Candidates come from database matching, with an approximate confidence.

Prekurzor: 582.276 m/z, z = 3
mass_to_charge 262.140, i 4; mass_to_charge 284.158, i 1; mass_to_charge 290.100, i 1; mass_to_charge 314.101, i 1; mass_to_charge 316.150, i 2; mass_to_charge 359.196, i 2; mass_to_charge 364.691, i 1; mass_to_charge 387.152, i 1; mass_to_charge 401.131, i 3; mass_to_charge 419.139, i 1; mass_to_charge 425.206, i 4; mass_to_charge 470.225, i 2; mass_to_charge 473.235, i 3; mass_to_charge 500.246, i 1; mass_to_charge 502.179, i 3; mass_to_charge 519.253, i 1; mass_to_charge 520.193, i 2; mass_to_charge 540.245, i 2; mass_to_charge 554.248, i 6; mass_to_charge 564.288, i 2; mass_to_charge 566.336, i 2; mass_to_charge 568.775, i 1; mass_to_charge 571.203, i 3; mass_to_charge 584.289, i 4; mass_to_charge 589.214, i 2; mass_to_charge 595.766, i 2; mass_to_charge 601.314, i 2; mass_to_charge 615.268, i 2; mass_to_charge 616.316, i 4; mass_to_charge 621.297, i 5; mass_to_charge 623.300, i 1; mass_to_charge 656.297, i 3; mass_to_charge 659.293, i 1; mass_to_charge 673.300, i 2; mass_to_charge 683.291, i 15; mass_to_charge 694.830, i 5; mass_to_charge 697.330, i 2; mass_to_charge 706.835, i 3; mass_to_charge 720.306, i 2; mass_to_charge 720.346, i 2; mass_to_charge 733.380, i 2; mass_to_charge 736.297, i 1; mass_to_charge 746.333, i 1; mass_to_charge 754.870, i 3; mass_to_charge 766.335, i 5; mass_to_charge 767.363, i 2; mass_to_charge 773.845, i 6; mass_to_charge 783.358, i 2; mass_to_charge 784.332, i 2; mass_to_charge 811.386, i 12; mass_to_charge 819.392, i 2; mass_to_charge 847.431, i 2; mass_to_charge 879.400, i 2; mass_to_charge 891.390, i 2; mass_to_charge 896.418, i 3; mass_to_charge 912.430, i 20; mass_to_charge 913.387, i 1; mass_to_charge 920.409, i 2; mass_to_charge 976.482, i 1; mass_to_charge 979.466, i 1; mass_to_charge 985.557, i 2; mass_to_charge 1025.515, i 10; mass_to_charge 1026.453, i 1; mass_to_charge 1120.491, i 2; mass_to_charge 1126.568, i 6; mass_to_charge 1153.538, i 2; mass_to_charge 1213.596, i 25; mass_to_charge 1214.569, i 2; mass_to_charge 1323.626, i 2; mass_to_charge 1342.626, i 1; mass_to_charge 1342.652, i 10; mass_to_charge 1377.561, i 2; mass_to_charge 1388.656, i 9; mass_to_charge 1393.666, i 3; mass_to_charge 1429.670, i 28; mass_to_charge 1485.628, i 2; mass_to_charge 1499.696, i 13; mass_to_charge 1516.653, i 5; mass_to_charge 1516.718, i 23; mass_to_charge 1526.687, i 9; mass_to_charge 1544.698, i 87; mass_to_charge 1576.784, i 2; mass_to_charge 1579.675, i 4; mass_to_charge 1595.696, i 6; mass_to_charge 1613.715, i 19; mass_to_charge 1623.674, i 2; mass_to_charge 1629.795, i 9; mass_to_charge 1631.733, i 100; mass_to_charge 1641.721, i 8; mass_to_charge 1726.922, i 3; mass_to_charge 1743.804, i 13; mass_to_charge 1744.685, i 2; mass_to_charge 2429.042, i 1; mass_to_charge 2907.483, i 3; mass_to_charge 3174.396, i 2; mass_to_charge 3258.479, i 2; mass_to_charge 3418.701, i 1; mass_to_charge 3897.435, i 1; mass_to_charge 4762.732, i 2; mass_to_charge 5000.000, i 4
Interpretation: LSDSESTLTKEEYDK
Confidence in the match: firm
Chemical formula: C73H117N17O32; Calculated monoisotopic mass: 1743.8051 Da; Cleavages seen: 12 of 14; Precursor neutral mass: 1743.806 Da
Annotation:
262.14,y2
290.10,internal SDS
316.15,b3
359.20,internal TKE
419.14,internal SDSE
425.21,y3
554.25,y4
683.29,y5
720.31,b7
811.39,y6
912.43,y7
1025.52,y8
1126.57,y9
1213.60,y10
1429.67,y12
1526.69,y13-H2O
1544.70,y13
1613.72,y14-H2O
1631.73,y14

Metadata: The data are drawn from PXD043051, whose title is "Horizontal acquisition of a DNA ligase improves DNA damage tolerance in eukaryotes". The specimen is from Adineta vaga. Sample conditions: material: whole animal soluble protein extract. The digest was prepared with trypsin. MS instrument: timsTOF Pro.